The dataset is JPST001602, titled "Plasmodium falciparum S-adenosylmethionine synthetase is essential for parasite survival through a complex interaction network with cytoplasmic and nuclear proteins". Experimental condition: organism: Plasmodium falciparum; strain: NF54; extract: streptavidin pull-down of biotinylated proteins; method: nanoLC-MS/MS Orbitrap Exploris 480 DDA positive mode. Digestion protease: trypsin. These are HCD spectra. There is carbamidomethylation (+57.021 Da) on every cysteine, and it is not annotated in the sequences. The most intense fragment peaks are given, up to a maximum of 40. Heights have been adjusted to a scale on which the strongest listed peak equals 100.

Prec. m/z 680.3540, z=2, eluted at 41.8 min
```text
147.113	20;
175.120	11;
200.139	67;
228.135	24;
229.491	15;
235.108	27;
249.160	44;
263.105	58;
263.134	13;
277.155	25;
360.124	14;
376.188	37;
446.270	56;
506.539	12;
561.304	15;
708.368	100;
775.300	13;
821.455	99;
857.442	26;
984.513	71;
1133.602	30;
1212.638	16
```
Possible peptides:
1) FDLYIFDASIR: 0.99
Precursor error: +4.7 ppm
Bond coverage: 8 of 10
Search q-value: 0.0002
Measured neutral mass: 1358.693 Da
Stretches of unproven order: A8-I10
Peak identities: 175.120 is y1; 446.270 is y4; 561.304 is y5; 708.368 is y6; 821.455 is y7; 984.513 is y8; 1212.638 is y10; 263.105 is b2; 376.188 is b3; 235.108 is a2; 249.160 is int. LY-CO; 277.155 is int. LY